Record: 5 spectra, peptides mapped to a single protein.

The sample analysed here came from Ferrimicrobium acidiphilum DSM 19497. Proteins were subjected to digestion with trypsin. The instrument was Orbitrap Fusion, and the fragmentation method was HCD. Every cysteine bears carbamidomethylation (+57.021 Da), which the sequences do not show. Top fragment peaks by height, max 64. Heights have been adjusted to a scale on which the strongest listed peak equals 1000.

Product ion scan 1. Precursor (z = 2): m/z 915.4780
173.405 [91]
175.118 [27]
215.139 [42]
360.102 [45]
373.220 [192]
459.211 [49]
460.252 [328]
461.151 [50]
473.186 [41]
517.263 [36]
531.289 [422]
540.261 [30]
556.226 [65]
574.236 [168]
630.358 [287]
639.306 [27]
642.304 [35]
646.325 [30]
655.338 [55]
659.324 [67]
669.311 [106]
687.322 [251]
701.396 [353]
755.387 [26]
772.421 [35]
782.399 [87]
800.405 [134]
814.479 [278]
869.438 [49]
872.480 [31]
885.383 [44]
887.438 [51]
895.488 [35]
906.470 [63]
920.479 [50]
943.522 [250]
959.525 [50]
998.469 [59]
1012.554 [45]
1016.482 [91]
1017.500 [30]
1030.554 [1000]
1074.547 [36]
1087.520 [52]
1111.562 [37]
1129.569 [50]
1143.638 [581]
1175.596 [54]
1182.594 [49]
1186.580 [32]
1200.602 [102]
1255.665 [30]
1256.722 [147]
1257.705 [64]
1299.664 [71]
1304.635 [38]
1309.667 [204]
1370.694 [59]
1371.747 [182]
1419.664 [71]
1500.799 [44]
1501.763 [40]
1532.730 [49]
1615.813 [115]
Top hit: LTDEDLLSELAVASPTR (prob. 0.99)
Matched peaks:
mz,ion
175.118,y1+
373.220,y3+
460.252,y4+
531.289,y5+
630.358,y6+
701.396,y7+
814.479,y8+
943.522,y9+
1030.554,y10+
1143.638,y11+
1256.722,y12+
1371.747,y13+
1500.799,y14+
1615.813,y15+
215.139,b2+
459.211,b4+
574.236,b5+
687.322,b6+
800.405,b7+
887.438,b8+
1016.482,b9+
1129.569,b10+
1200.602,b11+
1299.664,b12+
1370.694,b13+
556.226,b5-H2O+
669.311,b6-H2O+
782.399,b7-H2O+
998.469,b9-H2O+
1111.562,b10-H2O+
1182.594,b11-H2O+
659.324,a6+
906.470,precursor-H2O++
360.102,int(DED)
461.151,int(TDED)
473.186,int(DEDL)
Looks chimeric with: TSLSQPAPSPTAANLPDTTTAGAVSVYK, 3+, precursor 915.80. Ions: b5+ 517.263, b9+ 869.438, y9+ 895.488, y13+ 1309.667

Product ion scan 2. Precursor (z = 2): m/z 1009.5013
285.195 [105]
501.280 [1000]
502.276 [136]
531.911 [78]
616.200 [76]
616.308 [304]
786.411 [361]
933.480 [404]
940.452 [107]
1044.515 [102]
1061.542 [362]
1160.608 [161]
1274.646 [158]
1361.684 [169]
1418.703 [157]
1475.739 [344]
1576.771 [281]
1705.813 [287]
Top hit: GVGVETGGSNVQFAVDPATGR (prob. 0.99)
Matched peaks:
mz,ion
501.280,y5+
616.308,y6+
786.411,y8+
933.480,y9+
1061.542,y10+
1160.608,y11+
1274.646,y12+
1361.684,y13+
1418.703,y14+
1475.739,y15+
1576.771,y16+
1705.813,y17+
1044.515,y10-NH3+

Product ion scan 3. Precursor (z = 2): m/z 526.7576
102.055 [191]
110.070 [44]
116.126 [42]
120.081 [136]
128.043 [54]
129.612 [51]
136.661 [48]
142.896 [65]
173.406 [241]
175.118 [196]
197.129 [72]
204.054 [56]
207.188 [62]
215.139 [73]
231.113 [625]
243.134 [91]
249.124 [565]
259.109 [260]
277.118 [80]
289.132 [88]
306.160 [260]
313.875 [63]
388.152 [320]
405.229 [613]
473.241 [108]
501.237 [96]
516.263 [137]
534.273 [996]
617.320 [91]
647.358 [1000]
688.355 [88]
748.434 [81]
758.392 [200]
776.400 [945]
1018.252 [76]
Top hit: EFELEVMR (prob. 0.99)
Matched peaks:
mz,ion
175.118,y1+
306.160,y2+
405.229,y3+
534.273,y4+
647.358,y5+
776.400,y6+
277.118,b2+
289.132,y2-NH3+
516.263,y4-H2O+
758.392,y6-H2O+
259.109,b2-H2O+
388.152,b3-H2O+
501.237,b4-H2O+
102.055,a1+
249.124,a2+
215.139,int(EL-CO)
243.134,int(EL)
473.241,int(LEVM)
120.081,imm F

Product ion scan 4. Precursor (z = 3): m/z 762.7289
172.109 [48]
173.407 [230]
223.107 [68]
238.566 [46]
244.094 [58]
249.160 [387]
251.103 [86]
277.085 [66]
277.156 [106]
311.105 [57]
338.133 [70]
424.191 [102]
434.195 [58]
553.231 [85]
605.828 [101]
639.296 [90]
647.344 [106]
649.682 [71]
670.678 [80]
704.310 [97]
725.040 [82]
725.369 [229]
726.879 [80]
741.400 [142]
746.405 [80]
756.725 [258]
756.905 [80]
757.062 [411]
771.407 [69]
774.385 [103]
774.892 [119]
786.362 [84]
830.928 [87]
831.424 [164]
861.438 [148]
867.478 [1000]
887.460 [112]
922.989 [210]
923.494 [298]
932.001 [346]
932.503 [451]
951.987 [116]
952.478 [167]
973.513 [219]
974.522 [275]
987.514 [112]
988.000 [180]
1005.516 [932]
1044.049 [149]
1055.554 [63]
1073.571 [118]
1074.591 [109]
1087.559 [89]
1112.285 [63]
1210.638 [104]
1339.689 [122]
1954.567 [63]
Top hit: LYM(+15.99)EPLALEHVLDVIETER (prob. 0.99)
Matched peaks:
mz,ion
647.344,y5+
746.405,y6+
861.438,y7+
974.522,y8+
1073.571,y9+
1210.638,y10+
605.828,y10++
1339.689,y11+
726.879,y12++
867.478,y15++
932.001,y16++
1005.516,y17++
670.678,y17+++
725.040,y18+++
277.156,b2+
424.191,b3+
553.231,b4+
922.989,y16-H2O++
923.494,y16-NH3++
973.513,y17-CH4SO++
249.160,a2+
741.400,precursor-CH4SO+++
756.725,precursor-H2O+++
757.062,precursor-NH3+++
277.085,int(M(+15.99)E)
311.105,int(YM(+15.99))
932.503,y16++ isotope

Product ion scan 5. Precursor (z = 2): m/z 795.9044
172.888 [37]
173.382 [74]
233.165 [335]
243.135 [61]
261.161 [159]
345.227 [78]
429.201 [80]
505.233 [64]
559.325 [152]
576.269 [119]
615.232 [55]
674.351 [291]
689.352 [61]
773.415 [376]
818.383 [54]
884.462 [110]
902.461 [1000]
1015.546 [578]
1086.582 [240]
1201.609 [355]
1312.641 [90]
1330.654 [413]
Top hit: FLEDAIEVDVDAVR (prob. 0.99)
Matched peaks:
mz,ion
345.227,y3+
559.325,y5+
674.351,y6+
773.415,y7+
902.461,y8+
1015.546,y9+
1086.582,y10+
1201.609,y11+
1330.654,y12+
261.161,b2+
505.233,b4+
576.269,b5+
689.352,b6+
1312.641,y12-H2O+
233.165,a2+
243.135,int(LE)
429.201,int(LEDA)

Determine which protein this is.
Carbamoyl phosphate synthase large chain (carB, A0A0D8FSU5).

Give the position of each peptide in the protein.
EFELEVMR (217-224), GVGVETGGSNVQFAVDPATGR (276-296), LTDEDLLSELAVASPTR (422-438), LYMEPLALEHVLDVIETER (620-638), FLEDAIEVDVDAVR (767-780).

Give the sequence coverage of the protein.
Covered: 79 of 1100 residues = 7%.